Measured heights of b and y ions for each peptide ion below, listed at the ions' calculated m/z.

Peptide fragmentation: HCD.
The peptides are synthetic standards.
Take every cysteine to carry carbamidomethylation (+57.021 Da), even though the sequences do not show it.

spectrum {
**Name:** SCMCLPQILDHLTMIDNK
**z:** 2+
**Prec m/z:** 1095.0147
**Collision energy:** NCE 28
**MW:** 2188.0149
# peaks
1) [248.070,10%] <b2>
2) [261.156,50%] <y2>
3) [376.183,43%] <y3>
4) [379.110,9%] <b3>
5) [539.141,44%] <b4>
6) [620.307,8%] <y5>
7) [652.225,31%] <b5>
8) [721.355,12%] <y6>
9) [769.406,31%] <y13++>
10) [834.439,8%] <y7>
11) [905.963,10%] <y15++>
12) [971.483,49%] <y16++>
13) [1086.525,98%] <y9>
14) [1199.609,27%] <y10>
15) [1312.693,8%] <y11>
16) [1537.804,100%] <y13>
}

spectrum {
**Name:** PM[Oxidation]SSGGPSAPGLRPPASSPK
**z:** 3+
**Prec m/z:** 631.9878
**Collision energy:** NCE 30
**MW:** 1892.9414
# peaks
1) [147.113,16%] <y1>
2) [244.166,29%] <y2>
3) [245.095,43%] <b2>
4) [331.198,6%] <y3>
5) [332.127,14%] <b3>
6) [419.159,6%] <b4>
7) [553.819,16%] <y11++>
8) [589.338,8%] <y12++>
9) [606.296,4%] <b13++>
10) [681.380,17%] <y14++>
11) [683.372,9%] <y7>
12) [709.891,18%] <y15++>
13) [738.402,41%] <y16++>
14) [781.918,32%] <y17++>
15) [825.434,100%] <y18++>
16) [898.952,19%] <y19++>
17) [1106.632,15%] <y11>
}

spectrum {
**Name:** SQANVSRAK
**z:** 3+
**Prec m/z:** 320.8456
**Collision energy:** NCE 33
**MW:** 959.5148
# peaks
1) [147.113,6%] <y1>
2) [216.098,14%] <b2>
3) [218.150,5%] <y2>
4) [231.145,3%] <y4++>
5) [280.679,6%] <y5++>
6) [287.135,2%] <b3>
7) [337.701,5%] <y6++>
8) [373.219,3%] <y7++>
9) [374.251,9%] <y3>
10) [461.283,100%] <y4>
11) [560.352,47%] <y5>
12) [674.394,19%] <y6>
13) [745.432,3%] <y7>
}

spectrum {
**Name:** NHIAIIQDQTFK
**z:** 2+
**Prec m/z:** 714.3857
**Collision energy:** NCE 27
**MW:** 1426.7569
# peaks
1) [147.113,4%] <y1>
2) [252.109,100%] <b2>
3) [294.181,6%] <y2>
4) [365.193,63%] <b3>
5) [395.229,4%] <y3>
6) [436.230,25%] <b4>
7) [517.275,1%] <b9++>
8) [523.287,8%] <y4>
9) [532.293,4%] <y9++>
10) [549.314,18%] <b5>
11) [567.799,2%] <b10++>
12) [638.314,7%] <y5>
13) [657.364,10%] <y11++>
14) [662.398,6%] <b6>
15) [766.373,15%] <y6>
16) [790.457,3%] <b7>
17) [879.457,32%] <y7>
18) [905.484,5%] <b8>
19) [992.541,25%] <y8>
20) [1033.542,2%] <b9>
21) [1063.578,87%] <y9>
22) [1134.590,2%] <b10>
23) [1176.662,51%] <y10>
24) [1281.659,1%] <b11>
}

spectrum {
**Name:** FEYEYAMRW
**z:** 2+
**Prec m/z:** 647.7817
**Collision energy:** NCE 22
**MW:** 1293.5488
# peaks
1) [205.097,12%] <y1>
2) [277.118,80%] <b2>
3) [361.198,9%] <y2>
4) [363.673,1%] <y5++>
5) [440.182,16%] <b3>
6) [492.239,13%] <y3>
7) [509.726,19%] <y7++>
8) [545.737,10%] <b8++>
9) [563.276,28%] <y4>
10) [569.224,16%] <b4>
11) [574.247,2%] <y8++>
12) [726.339,49%] <y5>
13) [732.288,5%] <b5>
14) [803.325,5%] <b6>
15) [855.382,36%] <y6>
16) [934.365,2%] <b7>
17) [1018.445,100%] <y7>
18) [1090.466,12%] <b8>
19) [1147.488,7%] <y8>
}

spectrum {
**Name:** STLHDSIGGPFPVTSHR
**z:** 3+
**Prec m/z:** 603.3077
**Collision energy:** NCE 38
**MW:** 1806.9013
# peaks
1) [175.119,22%] <y1>
2) [189.087,1%] <b2>
3) [312.178,4%] <y2>
4) [348.693,12%] <y6++>
5) [399.210,7%] <y3>
6) [439.230,7%] <b4>
7) [483.238,4%] <b10++>
8) [500.258,43%] <y4>
9) [554.257,13%] <b5>
10) [599.326,25%] <y5>
11) [641.289,16%] <b6>
12) [696.379,100%] <y6>
13) [754.373,4%] <b7>
14) [811.394,7%] <b8>
15) [843.447,10%] <y7>
16) [868.416,37%] <b9>
17) [940.500,1%] <y8>
18) [965.469,1%] <b10>
19) [1054.543,1%] <y10>
20) [1112.537,3%] <b11>
}

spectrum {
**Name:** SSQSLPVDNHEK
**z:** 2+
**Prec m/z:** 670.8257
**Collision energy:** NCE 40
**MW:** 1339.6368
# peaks
1) [147.113,8%] <y1>
2) [175.071,12%] <b2>
3) [276.155,6%] <y2>
4) [303.130,15%] <b3>
5) [390.162,21%] <b4>
6) [413.214,27%] <y3>
7) [419.706,10%] <y7++>
8) [527.257,22%] <y4>
9) [642.284,22%] <y5>
10) [741.353,11%] <y6>
11) [838.405,100%] <y7>
12) [951.489,12%] <y8>
13) [1038.521,12%] <y9>
}

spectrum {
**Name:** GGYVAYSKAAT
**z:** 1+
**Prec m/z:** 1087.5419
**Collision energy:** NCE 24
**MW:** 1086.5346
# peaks
1) [278.114,3%] <b3>
2) [377.182,6%] <b4>
3) [390.235,16%] <y4>
4) [448.219,19%] <b5>
5) [477.267,25%] <y5>
6) [611.282,27%] <b6>
7) [640.330,14%] <y6>
8) [698.314,20%] <b7>
9) [711.367,12%] <y7>
10) [810.436,3%] <y8>
11) [826.409,21%] <b8>
12) [897.446,84%] <b9>
13) [968.484,100%] <b10>
}